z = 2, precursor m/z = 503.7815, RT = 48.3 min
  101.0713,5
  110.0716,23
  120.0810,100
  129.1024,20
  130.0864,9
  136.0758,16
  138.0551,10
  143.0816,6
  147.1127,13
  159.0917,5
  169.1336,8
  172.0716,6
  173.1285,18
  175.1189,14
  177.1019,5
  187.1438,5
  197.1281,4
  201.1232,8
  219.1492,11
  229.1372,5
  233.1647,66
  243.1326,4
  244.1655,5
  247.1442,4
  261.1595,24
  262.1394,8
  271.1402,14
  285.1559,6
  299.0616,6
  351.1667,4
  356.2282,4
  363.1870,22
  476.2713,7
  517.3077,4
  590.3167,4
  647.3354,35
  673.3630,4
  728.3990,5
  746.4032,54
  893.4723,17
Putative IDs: {"IFVGNLTDK": "secure"}
Mods: none | Intensity explained: 72% | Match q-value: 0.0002 | Protein: RNA-binding protein lark (lark, Q94901) | Neutral mass: 1005.548 Da
Assignments:
imm F	120.0810
y1-H2O	129.1024
y1-NH3	130.0864
y1	147.1127
int. GN	172.0716
int. FV-CO	219.1492
a2	233.1647
int. FV	247.1442
b2	261.1595
y2	262.1394
int. VGN	271.1402
int. GNL	285.1559
y3	363.1870
y4	476.2713
y5	590.3167
y6	647.3354
b7-NH3	728.3990
y7	746.4032
y8	893.4723

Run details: Sample species: Drosophila melanogaster. Proteins were cut into peptides with trypsin. Instrument and fragmentation method: Q Exactive, HCD.